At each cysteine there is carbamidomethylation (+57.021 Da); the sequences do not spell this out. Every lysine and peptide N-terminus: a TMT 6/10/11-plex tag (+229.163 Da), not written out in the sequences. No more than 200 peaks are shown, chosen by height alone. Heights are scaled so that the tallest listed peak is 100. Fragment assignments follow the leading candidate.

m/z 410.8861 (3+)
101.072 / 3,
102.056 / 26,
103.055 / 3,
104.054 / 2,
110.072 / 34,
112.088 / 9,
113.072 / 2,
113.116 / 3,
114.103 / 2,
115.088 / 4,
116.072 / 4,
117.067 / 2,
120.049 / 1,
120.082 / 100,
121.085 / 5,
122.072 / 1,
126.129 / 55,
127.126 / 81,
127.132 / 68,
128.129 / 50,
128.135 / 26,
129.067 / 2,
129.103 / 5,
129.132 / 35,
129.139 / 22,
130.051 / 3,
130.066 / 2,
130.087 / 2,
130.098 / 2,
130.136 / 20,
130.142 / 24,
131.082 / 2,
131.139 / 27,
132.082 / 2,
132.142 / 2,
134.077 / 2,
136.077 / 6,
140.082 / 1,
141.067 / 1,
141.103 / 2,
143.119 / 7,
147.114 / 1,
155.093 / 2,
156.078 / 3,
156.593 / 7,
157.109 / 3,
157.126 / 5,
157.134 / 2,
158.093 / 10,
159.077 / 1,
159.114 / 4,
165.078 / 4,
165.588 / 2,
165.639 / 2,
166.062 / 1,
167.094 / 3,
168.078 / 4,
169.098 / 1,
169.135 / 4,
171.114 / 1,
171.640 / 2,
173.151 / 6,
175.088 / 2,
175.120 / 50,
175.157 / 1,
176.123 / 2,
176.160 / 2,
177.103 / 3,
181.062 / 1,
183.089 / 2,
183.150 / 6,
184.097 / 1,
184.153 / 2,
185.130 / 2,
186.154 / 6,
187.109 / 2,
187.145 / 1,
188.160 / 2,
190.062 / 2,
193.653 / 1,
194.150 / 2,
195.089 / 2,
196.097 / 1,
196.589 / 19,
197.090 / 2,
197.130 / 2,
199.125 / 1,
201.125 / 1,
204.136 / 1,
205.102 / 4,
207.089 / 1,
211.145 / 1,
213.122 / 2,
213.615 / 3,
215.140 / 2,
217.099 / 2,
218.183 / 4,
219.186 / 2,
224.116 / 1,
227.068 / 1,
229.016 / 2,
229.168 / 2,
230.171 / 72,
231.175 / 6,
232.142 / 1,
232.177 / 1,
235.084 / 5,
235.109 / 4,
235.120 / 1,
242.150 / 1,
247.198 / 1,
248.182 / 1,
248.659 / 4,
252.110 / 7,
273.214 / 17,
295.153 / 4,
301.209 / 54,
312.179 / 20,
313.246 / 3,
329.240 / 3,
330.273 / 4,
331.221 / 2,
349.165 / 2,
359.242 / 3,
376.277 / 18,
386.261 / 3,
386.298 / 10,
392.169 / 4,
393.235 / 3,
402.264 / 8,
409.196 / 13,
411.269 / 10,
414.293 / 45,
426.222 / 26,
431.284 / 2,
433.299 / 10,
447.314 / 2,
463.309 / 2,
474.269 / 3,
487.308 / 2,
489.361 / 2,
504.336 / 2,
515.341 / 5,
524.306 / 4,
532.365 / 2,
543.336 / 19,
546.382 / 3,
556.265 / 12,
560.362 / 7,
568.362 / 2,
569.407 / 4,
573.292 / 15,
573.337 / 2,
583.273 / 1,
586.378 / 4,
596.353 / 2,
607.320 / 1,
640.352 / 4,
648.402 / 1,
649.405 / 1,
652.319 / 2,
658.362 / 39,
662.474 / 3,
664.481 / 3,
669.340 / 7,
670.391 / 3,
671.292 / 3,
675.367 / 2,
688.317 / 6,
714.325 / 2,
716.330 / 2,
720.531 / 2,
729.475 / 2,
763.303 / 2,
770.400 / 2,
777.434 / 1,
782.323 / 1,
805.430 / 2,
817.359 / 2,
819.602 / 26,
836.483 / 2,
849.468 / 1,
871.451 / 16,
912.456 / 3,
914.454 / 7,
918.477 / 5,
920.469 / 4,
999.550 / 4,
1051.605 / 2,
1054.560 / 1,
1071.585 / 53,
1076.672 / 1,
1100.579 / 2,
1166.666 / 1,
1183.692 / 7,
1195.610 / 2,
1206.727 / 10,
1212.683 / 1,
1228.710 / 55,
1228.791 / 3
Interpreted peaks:
120.082: immonium F
127.126: reporter
230.171: whole tag
127.132: reporter
126.129: reporter
301.209: b1
128.129: reporter
175.120: y1
414.293: b2
658.362: b4
129.132: reporter
110.072: immonium H
131.139: reporter
128.135: reporter
102.056: immonium E
426.222: y3
130.142: reporter
129.139: reporter
312.179: y2
130.136: reporter
543.336: b3
273.214: a1
573.292: y4
409.196: y3-NH3
556.265: y4-NH3
386.298: a2
158.093: y1-NH3
112.088: immonium R-NH3
156.593: y2^2+
252.110: internal NH
688.317: y5
231.175: whole tag isotope
515.341: a3
121.085: immonium F isotope
295.153: y2-NH3
205.102: y3-NH3^2+
640.352: b4-H2O
157.109: y1-H2O
671.292: y5-NH3
213.615: y3^2+
176.123: y1 isotope
817.359: y6
805.430: b5
132.142: reporter isotope
777.434: a5
224.116: internal NH-CO
232.177: whole tag 2nd isotope
Sequences that fit:
1) ALEDFNHR (confidence 99%)
PTMs: only the fixed ones | Chemical formula: C51[13C]4H84N15[15N]O16 | Calculated mass: 1229.6356 Da | Mass error: +0.7 ppm | Cleavages seen: 7 of 7 | Protein: Tyrosine--tRNA ligase (tyrS, Q0KED1) | Neutral mass: 1229.636 Da

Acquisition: The sample was prepared from Cupriavidus necator H16. Conditions of this sample: strain: H16; material: cells. Proteolysis was carried out with trypsin. The instrument was Q Exactive. Fragment m/z values are singly charged equivalents where a charge could be assigned, and as recorded otherwise.